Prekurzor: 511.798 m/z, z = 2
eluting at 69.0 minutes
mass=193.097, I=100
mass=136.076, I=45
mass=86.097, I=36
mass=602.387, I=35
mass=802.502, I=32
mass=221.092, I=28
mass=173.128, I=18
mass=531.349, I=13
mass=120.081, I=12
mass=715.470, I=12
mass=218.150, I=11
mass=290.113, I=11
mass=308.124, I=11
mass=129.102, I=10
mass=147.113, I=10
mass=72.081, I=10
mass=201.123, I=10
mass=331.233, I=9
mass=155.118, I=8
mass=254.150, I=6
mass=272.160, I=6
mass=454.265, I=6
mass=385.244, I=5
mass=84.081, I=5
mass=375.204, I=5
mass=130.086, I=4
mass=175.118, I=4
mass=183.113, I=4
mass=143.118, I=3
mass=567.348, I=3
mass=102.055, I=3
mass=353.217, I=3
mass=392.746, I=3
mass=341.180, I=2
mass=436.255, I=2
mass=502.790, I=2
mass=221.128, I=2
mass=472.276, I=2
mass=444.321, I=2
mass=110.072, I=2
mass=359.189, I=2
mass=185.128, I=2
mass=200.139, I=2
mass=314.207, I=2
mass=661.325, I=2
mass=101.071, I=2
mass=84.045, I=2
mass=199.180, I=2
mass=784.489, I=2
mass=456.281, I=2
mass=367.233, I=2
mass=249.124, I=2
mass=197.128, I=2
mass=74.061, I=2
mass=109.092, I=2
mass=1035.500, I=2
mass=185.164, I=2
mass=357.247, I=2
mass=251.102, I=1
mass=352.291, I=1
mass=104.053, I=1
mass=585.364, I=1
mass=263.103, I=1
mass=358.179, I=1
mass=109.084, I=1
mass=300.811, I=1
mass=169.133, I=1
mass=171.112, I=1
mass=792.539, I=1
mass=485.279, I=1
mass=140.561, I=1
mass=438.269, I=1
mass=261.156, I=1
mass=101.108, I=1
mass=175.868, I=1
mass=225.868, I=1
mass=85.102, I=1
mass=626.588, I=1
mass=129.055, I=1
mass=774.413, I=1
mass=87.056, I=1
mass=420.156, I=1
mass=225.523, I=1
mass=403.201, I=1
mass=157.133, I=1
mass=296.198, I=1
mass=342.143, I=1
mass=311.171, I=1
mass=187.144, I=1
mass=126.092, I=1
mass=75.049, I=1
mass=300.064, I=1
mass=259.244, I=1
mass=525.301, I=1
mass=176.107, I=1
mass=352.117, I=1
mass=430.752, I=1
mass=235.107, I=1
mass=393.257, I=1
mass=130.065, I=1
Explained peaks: 84.081 (K-NH3 immonium); 86.097 (L/I immonium); 101.108 (K immonium); 129.102 (y(1)-H2O); 130.086 (y(1)-NH3); 136.076 (Y immonium); 147.113 (y(1)); 157.133 (internal-LA-CO); 185.128 (internal-LA); 193.097 (a(2)); 200.139 (y(2)-H2O); 201.123 (y(2)-NH3); 218.150 (y(2)); 221.092 (b(2)); 251.102 (internal-YS); 254.150 (internal-SLA-H2O); 272.160 (internal-SLA); 290.113 (b(3)-H2O); 308.124 (b(3)); 314.207 (y(3)-NH3); 331.233 (y(3)); 359.189 (internal-SLAS); 385.244 (internal-LASL); 392.746 (y(8)-H2O^2); 403.201 (b(4)-H2O); 444.321 (y(4)); 502.790 (precursor-H2O^2); 531.349 (y(5)); 585.364 (y(6)-NH3); 602.387 (y(6)); 715.470 (y(7)); 784.489 (y(8)-H2O); 802.502 (y(8))
Assignment: GYSLASLLAK, probability 99%
Modifications: none
Matched intensity: 73%
Backbone bonds with an ion: 8 of 9
Protein: Dual E2 ubiquitin-conjugating enzyme/E3 ubiquitin-protein ligase BIRC6 (BIRC6, Q9NR09)
Location: 1256-1265
Species: Homo sapiens
Measured neutral mass: 1021.581 Da
Order taken from the database: G1-Y2

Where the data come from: Taxonomy: Homo sapiens. The sample: strain: HEK293; material: cell lysate; extract: GFP-Trap affinity pull-down. Proteins were cut into peptides with trypsin. MS2 spectra: HCD, acquired on Q Exactive HF-X.